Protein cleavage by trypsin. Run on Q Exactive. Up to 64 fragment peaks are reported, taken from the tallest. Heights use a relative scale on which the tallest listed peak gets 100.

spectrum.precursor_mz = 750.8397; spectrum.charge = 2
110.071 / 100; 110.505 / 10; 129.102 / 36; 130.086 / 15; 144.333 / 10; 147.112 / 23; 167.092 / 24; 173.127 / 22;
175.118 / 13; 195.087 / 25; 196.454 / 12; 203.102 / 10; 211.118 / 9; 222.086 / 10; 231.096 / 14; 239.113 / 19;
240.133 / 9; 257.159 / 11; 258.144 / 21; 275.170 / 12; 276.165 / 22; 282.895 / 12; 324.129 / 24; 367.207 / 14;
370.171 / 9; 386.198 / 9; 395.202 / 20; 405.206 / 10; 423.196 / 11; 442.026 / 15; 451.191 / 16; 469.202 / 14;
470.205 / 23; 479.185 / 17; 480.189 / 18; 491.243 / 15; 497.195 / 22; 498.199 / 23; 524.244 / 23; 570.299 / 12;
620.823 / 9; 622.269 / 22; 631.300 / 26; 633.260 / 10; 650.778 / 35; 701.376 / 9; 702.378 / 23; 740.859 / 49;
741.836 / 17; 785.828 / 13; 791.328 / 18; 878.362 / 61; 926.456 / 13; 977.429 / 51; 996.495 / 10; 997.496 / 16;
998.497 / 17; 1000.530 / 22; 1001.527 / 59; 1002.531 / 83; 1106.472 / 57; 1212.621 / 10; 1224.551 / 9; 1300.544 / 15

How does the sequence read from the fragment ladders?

Neutral mass 1499.665 Da (precursor m/z 750.8397, 2+).

Start at 19.018 (water plus a proton) and follow the y series from the C-terminus:
y1 175.118: +156.100 = R
y2 276.165: +101.047 = T
y3 405.206: +129.041 = E
y5 631.300: +226.094 = a gap that could be E + P
y6 791.328: +160.028 = C(+57.02)
y7 878.362: +87.034 = S
y8 977.429: +99.067 = V
y9 1106.472: +129.043 = E
y11 1300.544: +194.072 = a gap that could be G + H
Remaining mass between the last y ion and MH+: 200.13 = a gap that could be L/I + S, or T + V

The b ladder begins at 1.007 (a proton) and is read from the N-terminus:
b 258.144: +257.137 = a gap that could be E + K, or R + T
b 395.202: +137.058 = H
b 524.244: +129.042 = E

Between the cleavages of b 258.144 and y 1300.544, by the precursor mass: 57.01 = G

From these steps alone: <200.13>GHEVSC(+57.02)<226.094>ETR.

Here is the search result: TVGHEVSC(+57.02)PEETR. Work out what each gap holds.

200.13 = TV (calculated 200.116)
226.094 = PE (calculated 226.095)
Calculated mass 1499.667 Da; observed 1499.665 Da.

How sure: secure
Ions assigned:
ion	m/z
y1+	175.118
y2+	276.165
y3+	405.206
y5+	631.300
y6+	791.328
y7+	878.362
y8+	977.429
y9+	1106.472
y10++	622.269
y11+	1300.544
y11++	650.778
b3+	258.144
b4+	395.202
b5+	524.244
b3-H2O+	240.133
a2+	173.127
a4+	367.207
precursor-H2O++	741.836
GHE internal	324.129
VGHE internal	423.196
H immonium	110.071